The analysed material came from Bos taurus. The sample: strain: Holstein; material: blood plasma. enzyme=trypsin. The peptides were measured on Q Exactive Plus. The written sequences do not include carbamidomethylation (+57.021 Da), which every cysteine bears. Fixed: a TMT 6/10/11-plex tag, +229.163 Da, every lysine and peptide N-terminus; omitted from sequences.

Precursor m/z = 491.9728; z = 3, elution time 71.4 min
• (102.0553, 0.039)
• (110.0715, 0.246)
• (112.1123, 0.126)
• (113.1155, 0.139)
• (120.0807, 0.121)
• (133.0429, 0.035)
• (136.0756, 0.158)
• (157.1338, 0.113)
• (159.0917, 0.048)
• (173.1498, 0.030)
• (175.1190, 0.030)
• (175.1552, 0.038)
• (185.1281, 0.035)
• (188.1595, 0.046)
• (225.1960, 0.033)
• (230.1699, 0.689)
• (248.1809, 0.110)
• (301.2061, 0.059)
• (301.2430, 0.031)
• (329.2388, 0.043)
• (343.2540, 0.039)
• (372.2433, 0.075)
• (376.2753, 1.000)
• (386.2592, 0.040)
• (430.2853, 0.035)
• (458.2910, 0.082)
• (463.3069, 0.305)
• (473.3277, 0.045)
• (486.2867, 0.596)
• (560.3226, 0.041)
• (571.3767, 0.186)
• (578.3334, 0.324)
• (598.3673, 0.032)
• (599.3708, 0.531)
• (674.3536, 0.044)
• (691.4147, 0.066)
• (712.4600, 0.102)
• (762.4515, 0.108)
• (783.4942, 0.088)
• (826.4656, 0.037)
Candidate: AANLIAIDSK
Match probability: 99%
Formula: C60[13C]8H118N14[15N]2O19
Matched intensity: 74%
Cleavage: one end was not made by the enzyme
Order not shown by the fragments: none
Peak annotations: 376.2753 (y1) | 463.3069 (y2) | 578.3334 (y3) | 691.4147 (y4) | 762.4515 (y5) | 301.2061 (b1) | 372.2433 (b2) | 486.2867 (b3) | 599.3708 (b4) | 712.4600 (b5) | 783.4942 (b6) | 560.3226 (y3-H2O) | 458.2910 (a3) | 571.3767 (a4) | 157.1338 (int(IA-CO)) | 185.1281 (int(IA)) | 230.1699 (cleaved tag)